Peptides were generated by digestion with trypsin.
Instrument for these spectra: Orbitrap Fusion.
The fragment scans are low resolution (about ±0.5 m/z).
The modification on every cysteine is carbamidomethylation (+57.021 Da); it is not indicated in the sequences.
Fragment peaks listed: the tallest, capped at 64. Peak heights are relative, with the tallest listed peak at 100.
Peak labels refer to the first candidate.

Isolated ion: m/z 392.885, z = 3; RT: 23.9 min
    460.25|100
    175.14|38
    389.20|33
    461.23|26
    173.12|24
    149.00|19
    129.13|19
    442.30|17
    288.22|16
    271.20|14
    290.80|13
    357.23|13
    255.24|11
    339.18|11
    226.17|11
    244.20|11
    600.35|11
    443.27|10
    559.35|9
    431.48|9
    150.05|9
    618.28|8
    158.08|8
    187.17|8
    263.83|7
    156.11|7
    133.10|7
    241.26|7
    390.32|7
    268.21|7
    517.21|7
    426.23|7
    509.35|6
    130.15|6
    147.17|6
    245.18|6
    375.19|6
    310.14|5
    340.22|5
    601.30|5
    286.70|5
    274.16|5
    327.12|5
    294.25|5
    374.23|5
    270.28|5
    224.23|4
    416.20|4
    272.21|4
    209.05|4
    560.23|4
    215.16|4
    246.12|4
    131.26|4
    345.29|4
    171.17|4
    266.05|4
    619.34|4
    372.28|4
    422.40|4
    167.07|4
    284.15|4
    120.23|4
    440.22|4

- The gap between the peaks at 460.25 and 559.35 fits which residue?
  Gap: 99.10 | Match: valine (V) | Residue mass: 99.07

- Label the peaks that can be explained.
  * 175.14 = y1
* 187.17 = b2
* 271.20 = b5-H2O++
* 389.20 = y3
* 390.32 = y3 13C
* 442.30 = b4-H2O or b8-H2O++
* 460.25 = b4
* 461.23 = b4 13C
* 559.35 = b5
* 560.23 = b5 13C

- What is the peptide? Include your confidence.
  1) GECLVKTLTR | 95%